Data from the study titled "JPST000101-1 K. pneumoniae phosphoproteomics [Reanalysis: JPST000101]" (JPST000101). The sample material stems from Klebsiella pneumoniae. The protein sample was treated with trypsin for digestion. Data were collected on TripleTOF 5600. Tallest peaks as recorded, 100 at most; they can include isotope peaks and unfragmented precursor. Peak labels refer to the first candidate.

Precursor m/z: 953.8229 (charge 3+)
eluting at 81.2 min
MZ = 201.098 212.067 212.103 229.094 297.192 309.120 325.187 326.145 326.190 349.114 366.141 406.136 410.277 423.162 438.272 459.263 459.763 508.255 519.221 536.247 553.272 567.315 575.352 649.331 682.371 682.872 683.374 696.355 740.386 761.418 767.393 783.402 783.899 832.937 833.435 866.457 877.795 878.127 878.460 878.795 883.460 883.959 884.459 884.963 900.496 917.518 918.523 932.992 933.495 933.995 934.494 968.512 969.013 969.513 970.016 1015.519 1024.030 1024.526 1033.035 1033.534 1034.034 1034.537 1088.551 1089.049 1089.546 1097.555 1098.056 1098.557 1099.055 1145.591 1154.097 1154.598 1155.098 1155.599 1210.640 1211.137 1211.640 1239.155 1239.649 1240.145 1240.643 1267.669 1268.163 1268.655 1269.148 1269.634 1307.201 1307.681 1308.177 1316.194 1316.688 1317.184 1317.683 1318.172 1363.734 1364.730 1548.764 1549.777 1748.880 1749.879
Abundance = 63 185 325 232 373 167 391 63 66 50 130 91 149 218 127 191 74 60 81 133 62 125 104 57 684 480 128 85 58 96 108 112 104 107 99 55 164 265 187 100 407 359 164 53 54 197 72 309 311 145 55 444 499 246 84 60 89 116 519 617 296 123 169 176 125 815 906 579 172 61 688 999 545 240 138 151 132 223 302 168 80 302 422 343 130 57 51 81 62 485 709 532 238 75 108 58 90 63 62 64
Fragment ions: no assignments
Proposed peptides: unknown